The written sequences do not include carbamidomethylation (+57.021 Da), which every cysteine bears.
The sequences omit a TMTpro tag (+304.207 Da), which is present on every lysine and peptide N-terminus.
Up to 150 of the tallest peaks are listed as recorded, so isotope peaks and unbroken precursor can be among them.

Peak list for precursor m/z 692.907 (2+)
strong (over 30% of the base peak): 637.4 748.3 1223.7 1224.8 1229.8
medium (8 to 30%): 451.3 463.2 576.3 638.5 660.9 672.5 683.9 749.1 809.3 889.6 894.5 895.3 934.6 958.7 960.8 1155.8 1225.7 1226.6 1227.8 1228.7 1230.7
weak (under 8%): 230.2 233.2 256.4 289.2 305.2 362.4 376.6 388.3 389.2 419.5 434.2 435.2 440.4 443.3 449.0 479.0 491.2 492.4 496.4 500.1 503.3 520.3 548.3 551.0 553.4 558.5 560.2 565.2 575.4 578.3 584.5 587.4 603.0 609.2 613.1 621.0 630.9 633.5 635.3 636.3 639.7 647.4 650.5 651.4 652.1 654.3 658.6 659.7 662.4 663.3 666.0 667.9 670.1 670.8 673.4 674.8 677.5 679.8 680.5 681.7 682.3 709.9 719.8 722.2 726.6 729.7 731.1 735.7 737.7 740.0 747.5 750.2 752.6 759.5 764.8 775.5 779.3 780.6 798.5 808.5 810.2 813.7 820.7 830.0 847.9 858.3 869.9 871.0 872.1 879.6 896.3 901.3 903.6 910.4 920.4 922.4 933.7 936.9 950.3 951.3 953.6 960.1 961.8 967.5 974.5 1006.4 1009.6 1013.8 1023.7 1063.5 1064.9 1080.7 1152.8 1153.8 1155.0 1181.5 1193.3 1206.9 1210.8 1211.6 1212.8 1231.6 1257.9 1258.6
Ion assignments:
- a2, 435.2
- y1, 451.3
- b2, 463.2
- a3, 548.3
- b3, 576.3
- b4, 633.5
- y2, 637.4
- y2 M+1, 638.5
- precursor-H2O(2+), 683.9
- b5, 748.3
- y4, 809.3
- y4 M+1, 810.2
- y5, 922.4
- b6, 934.6
- y6, 1023.7
Candidates, best first:
  GTIGDWK: very likely, 90%
  GITGDWK: long shot, 5%
Monoisotopic mass: 1383.8007 Da; Cleavages seen: 6 of 6; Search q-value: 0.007; Observed mass: 1383.799 Da

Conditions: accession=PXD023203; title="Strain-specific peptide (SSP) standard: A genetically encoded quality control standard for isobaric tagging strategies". The sample was obtained from Mus musculus. The sample: material: liver; mixed channels: liver from 8 mouse strains (129S1/SvImJ, A/J, C57BL/6J, CAST/EiJ, NOD/ShiLtJ, NZO/HlLtJ, PWK/PhJ, WSB/EiJ). Protease: trypsin. Run on Orbitrap Eclipse, fragmented with CID. Fragments were measured at unit resolution, so match them within 0.5 m/z.